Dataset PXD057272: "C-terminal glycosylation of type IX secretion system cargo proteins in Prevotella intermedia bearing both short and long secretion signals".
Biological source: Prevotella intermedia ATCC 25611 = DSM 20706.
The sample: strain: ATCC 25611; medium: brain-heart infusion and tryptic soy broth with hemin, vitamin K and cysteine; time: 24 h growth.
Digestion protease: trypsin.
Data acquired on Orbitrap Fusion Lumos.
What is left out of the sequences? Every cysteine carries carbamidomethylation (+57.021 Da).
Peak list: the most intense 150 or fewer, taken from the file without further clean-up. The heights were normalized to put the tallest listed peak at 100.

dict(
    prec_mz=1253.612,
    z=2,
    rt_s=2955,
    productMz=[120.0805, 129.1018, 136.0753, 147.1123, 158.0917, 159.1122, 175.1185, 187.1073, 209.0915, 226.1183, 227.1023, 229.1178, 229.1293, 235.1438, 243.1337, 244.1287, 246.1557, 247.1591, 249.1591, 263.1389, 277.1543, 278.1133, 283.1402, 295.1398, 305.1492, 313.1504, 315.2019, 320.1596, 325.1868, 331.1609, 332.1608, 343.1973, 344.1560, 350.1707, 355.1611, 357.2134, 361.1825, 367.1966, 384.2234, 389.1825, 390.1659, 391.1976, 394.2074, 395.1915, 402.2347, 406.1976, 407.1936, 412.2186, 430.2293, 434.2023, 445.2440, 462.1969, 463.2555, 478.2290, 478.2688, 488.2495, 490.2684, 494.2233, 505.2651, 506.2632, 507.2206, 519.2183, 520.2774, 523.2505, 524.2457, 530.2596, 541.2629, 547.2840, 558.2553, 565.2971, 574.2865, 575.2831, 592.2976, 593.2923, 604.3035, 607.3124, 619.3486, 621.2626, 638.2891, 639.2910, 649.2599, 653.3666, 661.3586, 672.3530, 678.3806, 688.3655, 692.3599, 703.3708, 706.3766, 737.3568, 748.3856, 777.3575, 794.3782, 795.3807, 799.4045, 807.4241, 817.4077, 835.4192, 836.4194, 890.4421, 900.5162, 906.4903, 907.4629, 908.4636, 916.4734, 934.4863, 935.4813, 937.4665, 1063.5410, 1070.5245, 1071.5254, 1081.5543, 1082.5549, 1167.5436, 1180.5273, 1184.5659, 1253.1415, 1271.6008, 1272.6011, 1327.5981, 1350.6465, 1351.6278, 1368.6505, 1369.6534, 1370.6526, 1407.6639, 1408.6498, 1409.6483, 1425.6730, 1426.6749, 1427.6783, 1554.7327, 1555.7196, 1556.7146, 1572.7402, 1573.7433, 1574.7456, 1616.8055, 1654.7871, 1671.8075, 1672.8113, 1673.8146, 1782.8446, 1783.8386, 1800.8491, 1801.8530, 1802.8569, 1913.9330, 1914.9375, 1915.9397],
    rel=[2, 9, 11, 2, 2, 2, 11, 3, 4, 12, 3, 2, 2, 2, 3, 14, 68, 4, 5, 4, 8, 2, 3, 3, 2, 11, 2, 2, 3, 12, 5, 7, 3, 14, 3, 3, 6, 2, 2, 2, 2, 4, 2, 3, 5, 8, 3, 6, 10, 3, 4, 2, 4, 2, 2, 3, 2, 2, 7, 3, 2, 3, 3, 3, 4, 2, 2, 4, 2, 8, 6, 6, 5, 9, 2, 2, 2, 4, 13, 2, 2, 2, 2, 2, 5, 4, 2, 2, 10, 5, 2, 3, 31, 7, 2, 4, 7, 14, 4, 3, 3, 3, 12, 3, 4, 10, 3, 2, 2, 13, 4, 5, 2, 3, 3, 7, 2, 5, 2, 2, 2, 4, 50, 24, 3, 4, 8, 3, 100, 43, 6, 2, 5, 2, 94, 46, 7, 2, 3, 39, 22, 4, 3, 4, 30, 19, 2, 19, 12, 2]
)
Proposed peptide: DKSVYLEVFGPSNYIGVNYDAR
Conf.: high
Mods: none
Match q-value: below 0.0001
Precursor neutral mass: 2505.209 Da
Ion assignments:
* 1425.6730 = y13
* 1572.7402 = y14
* 246.1557 = y2
* 1368.6505 = y12
* 1573.7433 = y14 M+1
* 1426.6749 = y13 M+1
* 1671.8075 = y15
* 794.3782 = y7
* 1800.8491 = y16
* 1369.6534 = y12 M+1
* 1672.8113 = y15 M+1
* 1801.8530 = y16 M+1
* 1913.9330 = y17
* 244.1287 = b2
* 350.1707 = internal-SVY
* 835.4192 = b7
* 638.2891 = y5
* 1070.5245 = y9
* 907.4629 = y8
* 331.1609 = b3
* 1914.9375 = y17 M+1
* 226.1183 = b2-H2O
* 175.1185 = y1
* 313.1504 = b3-H2O
* 136.0753 = Imm-Y
* 934.4863 = b8
* 706.3766 = b6
* 430.2293 = b4
* 593.2923 = b5
* 406.1976 = internal-YLE
* 565.2971 = a5
* 277.1543 = internal-YL
* 1408.6498 = y13-NH3
* 1574.7456 = y14 M+2
* 505.2651 = internal-VYLE
* 817.4077 = b7-H2O
* 1184.5659 = y10
* 795.3807 = y7 M+1
* 1427.6783 = y13 M+2
* 575.2831 = b5-H2O
* 412.2186 = b4-H2O
* 361.1825 = y3
* 1555.7196 = y14-NH3
* 1081.5543 = b9
* 737.3568 = y6
* 402.2347 = a4
* 249.1591 = internal-YL-CO
* 678.3806 = a6
* 1271.6008 = y11
* 332.1608 = internal-SVY-H2O
* 524.2457 = y4
* 1783.8386 = y16-NH3
* 621.2626 = y5-NH3
* 1071.5254 = y9 M+1
* 1351.6278 = y12-NH3
* 688.3655 = b6-H2O
* 463.2555 = internal-SVYL
* 1407.6639 = y13-H2O
* 916.4734 = b8-H2O
* 836.4194 = b7 M+1
* 391.1976 = internal-NYI
* 1673.8146 = y15 M+2
* 247.1591 = y2 M+1
* 263.1389 = internal-VY
* 807.4241 = a7
* 1782.8446 = y16-H2O
* 908.4636 = y8 M+1
* 935.4813 = b8 M+1
* 243.1337 = internal-LE
* 187.1073 = internal-SV
* 906.4903 = a8
* 1654.7871 = y15-NH3
* 1409.6483 = y13-NH3 M+1
* 890.4421 = y8-NH3
* 344.1560 = y3-NH3
* 227.1023 = b2-NH3
* 1167.5436 = y10-NH3
* 434.2023 = internal-GVNY
* 777.3575 = y7-NH3
* 1370.6526 = y12 M+2
* 229.1293 = y2-NH3
* 1554.7327 = y14-H2O
* 462.1969 = internal-PSNY
* 1556.7146 = y14-NH3 M+1
* 384.2234 = internal-IGVN
* 389.1825 = internal-FGPS
* 278.1133 = internal-NY
* 1082.5549 = b9 M+1
* 235.1438 = internal-VY-CO
* 478.2688 = internal-KSVY
* 158.0917 = y1-NH3
* 1272.6011 = y11 M+1
* 1063.5410 = b9-H2O
* 639.2910 = y5 M+1
* 1915.9397 = y17 M+2
* 229.1178 = internal-EV
* 159.1122 = internal-SV-CO
* 478.2290 = internal-SNYI
* 1802.8569 = y16 M+2
* 507.2206 = y4-NH3
* 315.2019 = internal-KSV
* 1350.6465 = y12-H2O
* 120.0805 = Imm-F